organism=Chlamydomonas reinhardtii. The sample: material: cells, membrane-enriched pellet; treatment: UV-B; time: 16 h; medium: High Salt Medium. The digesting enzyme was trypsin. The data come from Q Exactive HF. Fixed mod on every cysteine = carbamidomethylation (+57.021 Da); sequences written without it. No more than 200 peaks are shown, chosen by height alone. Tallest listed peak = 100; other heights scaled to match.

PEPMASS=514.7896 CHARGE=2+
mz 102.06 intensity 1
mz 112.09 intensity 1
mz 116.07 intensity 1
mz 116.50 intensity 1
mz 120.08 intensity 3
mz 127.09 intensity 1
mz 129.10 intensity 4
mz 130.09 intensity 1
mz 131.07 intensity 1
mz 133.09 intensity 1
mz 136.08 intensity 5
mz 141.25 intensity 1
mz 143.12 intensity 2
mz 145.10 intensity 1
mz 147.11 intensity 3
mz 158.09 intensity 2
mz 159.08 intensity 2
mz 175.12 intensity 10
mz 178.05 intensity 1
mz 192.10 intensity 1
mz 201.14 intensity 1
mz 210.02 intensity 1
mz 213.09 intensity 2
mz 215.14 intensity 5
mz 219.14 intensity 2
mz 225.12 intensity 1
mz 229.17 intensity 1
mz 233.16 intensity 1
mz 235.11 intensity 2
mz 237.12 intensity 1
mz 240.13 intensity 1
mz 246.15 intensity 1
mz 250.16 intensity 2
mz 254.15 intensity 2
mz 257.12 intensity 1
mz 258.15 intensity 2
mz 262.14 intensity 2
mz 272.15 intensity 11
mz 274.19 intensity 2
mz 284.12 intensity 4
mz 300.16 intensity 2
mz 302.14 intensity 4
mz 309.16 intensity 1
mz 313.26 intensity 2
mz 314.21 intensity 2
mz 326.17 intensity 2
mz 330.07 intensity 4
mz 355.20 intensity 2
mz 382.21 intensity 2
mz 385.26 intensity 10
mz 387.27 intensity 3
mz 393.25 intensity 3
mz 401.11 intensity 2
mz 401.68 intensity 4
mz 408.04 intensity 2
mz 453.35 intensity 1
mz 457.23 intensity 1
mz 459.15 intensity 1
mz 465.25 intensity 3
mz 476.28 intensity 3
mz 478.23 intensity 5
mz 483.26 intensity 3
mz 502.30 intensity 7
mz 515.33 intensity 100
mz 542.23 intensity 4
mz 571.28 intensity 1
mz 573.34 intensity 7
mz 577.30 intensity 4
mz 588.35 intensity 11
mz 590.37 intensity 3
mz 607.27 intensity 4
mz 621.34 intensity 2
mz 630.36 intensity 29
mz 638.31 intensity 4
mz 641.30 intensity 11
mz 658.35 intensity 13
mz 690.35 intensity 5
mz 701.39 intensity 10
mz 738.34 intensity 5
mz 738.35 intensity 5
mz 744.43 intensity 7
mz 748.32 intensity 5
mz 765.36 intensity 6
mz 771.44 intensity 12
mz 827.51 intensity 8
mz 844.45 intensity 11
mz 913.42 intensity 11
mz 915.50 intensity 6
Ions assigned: {"112.09": "imm(R-NH3)", "158.09": "y1-NH3", "159.08": "b2", "175.12": "y1", "240.13": "b3-H2O", "258.15": "b3", "385.26": "y3", "658.35": "y6", "771.44": "y7"}
Candidate: TGVISADPLR, probability 95%
PTMs: none | Calculated monoisotopic mass: 1027.5662 Da | Precursor mass error: -1.5 ppm | Matched intensity: 12% | Bonds covered: 5 of 9 | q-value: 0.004 | Protein match: Lon protease homolog (CHLRE_06g281350v5, A0A2K3DPT0) | Protein positions: 213-222 | Order not shown by the fragments: T1-G2, S5-D7, P8-L9